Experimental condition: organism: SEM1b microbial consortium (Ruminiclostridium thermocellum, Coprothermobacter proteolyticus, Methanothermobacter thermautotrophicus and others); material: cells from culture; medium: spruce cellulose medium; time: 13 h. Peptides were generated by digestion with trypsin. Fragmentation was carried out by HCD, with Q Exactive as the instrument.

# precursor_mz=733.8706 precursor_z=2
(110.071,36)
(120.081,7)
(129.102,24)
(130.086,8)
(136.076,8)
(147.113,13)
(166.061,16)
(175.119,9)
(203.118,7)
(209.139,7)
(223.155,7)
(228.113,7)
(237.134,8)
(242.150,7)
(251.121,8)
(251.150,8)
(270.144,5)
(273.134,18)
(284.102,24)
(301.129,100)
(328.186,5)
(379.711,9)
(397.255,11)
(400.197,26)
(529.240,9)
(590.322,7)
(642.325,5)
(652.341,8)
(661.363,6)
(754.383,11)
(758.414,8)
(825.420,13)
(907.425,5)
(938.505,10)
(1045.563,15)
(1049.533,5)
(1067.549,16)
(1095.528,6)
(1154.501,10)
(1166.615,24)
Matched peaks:
ion	m/z
y1	147.113
y3	397.255
y7	754.383
y8	825.420
y9	938.505
y10	1067.549
y11	1166.615
y12^2	652.341
b2	301.129
b3	400.197
b4	529.240
b5	642.325
y1-H2O	129.102
y1-NH3	130.086
y10-H2O	1049.533
a2	273.134
int. HV-CO	209.139
int. HL-CO	223.155
int. HV	237.134
int. LAG	242.150
int. HL	251.150
H immonium	110.071
Y immonium	136.076
Top candidate: YHVELAGGQDHLK
Estimated probability: 99%
Formula: C65H99N19O20
Theoretical neutral mass: 1465.7314 Da
Mass error: -3.2 ppm
Cleavages seen: 8 of 12
Order not shown by the fragments: G7-D10, H11-L12